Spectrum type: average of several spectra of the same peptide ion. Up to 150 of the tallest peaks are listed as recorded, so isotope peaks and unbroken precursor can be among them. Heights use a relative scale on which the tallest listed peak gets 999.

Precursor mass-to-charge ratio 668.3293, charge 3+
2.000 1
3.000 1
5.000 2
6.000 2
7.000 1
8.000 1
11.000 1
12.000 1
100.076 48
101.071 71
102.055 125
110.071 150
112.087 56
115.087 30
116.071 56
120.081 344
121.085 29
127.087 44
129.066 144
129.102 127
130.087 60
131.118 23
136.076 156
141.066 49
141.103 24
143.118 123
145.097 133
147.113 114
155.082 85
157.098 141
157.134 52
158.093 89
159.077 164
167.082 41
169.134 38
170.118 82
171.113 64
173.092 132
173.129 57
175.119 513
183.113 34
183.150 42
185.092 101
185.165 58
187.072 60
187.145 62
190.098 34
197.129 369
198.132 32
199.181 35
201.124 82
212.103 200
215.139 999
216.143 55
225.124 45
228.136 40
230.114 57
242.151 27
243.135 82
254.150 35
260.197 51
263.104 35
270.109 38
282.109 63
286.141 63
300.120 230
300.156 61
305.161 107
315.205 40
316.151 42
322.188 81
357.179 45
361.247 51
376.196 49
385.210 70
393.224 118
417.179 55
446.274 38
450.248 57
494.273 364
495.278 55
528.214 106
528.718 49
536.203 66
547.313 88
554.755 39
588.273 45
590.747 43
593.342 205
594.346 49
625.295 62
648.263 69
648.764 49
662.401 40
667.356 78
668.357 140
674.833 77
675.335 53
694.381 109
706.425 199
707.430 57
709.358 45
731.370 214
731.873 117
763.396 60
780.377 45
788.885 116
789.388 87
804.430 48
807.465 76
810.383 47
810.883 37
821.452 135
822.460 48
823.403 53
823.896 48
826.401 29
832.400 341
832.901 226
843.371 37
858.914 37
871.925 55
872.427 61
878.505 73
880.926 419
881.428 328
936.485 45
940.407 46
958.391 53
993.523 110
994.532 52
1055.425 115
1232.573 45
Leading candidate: EIPSDIVYQDDLVTAFR and a sodium ion in place of a proton (+21.982 Da), position not fixed by the fragments
Probability: 99%
Competing matches: none close
Organism: Escherichia coli
Annotated peaks: 101.071 is Q immonium; 102.055 is a1; 112.087 is R-NH3 immonium; 120.081 is F immonium; 121.085 is F immonium iso1; 136.076 is Y immonium; 145.097 is int. TA-CO; 155.082 is int. TA-H2O; 157.098 is int. PS-CO; 158.093 is y1-NH3; 167.082 is int. PS-H2O; 173.092 is int. TA; 173.129 is int. VT-CO; 175.119 is y1; 183.113 is int. VT-H2O; 185.092 is int. PS; 201.124 is int. VT; 215.139 is a2; 216.143 is a2 iso1; 225.124 is b2-H2O; 243.135 is b2; 282.109 is int. PSD-H2O; 300.120 is int. PSD; 305.161 is y2-NH3; 316.151 is int. SDI; 322.188 is y2; 376.196 is y3-NH3; 393.224 is y3; 494.273 is y4; 495.278 is y4 iso1; 528.214 is int. VYQD(na); 593.342 is y5; 594.346 is y5 iso1; 625.295 is y10^2+; 674.833 is y11^2+; 675.335 is int. PSDIVY; 706.425 is y6; 707.430 is y6 iso1; 731.370 is y12^2+; 731.873 is y12^2+ iso1; 780.377 is y13-NH3^2+; 788.885 is y13^2+; 789.388 is y13^2+ iso1; 804.430 is y7-NH3; 821.452 is y7; 822.460 is y7 iso1; 823.403 is y14-H2O^2+; 823.896 is y14-H2O^2+ iso1; 832.400 is y14^2+; 832.901 is y14^2+ iso1; 871.925 is y15-H2O^2+; 872.427 is y15-H2O^2+ iso1; 880.926 is y15^2+; 881.428 is y15^2+ iso1

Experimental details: The sample material stems from Escherichia coli. Peptide fragmentation: HCD.